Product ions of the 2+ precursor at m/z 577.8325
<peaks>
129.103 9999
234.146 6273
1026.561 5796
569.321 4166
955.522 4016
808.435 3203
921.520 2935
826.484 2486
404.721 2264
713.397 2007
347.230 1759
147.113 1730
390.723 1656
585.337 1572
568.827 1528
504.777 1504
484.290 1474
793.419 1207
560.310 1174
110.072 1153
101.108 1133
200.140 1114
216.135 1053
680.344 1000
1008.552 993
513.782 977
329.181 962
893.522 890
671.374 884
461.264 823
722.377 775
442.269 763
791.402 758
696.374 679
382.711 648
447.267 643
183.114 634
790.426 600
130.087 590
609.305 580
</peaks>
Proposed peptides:
#1 KAEIQTHISK, 0.99
Formula: C50H87N15O16
Monoisotopic mass: 1153.6455 Da
Backbone bonds with an ion: 9 of 9
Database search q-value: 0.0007
Protein: Rubredoxin-like domain-containing protein (SAMN02745219_03240, A0A1M6LTJ8)
Residues the ladder does not order: none
Peak annotations:
<peaks>
129.103 9999 (y1-18)
234.146 6273 (y2)
1026.561 5796 (y9)
569.321 4166 (precursor-17^2+)
955.522 4016 (y8)
808.435 3203 (b7)
921.520 2935 (b8)
826.484 2486 (y7)
404.721 2264 (b7^2+)
713.397 2007 (y6)
347.230 1759 (y3)
147.113 1730 (y1)
390.723 1656 (?)
585.337 1572 (y5)
568.827 1528 (precursor-18^2+)
504.777 1504 (b9^2+)
484.290 1474 (y4)
793.419 1207 (?)
560.310 1174 (?)
110.072 1153 (immonium H)
101.108 1133 (a1)
200.140 1114 (b2)
216.135 1053 (y2-18)
680.344 1000 (?)
1008.552 993 (b9)
513.782 977 (y9^2+)
329.181 962 (b3)
893.522 890 (a8)
671.374 884 (b6)
461.264 823 (b8^2+)
722.377 775 (?)
442.269 763 (b4)
791.402 758 (b7-17)
696.374 679 (y6-17)
382.711 648 (?)
447.267 643 (?)
183.114 634 (b2-17)
790.426 600 (b7-18)
130.087 590 (y1-17)
609.305 580 (?)
</peaks>

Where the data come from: The sample material stems from Desulfofundulus sp. TPOSR. Recorded for this sample: strain: TPOSR (DSM 110707); genome: GCF_011393055.1; material: cells; treatment: lactate (20 mM) as electron donor; time: mid-exponential phase. Peptides were produced with trypsin as the protease. Peptides were fragmented with HCD and the spectra were recorded on Orbitrap Exploris 480.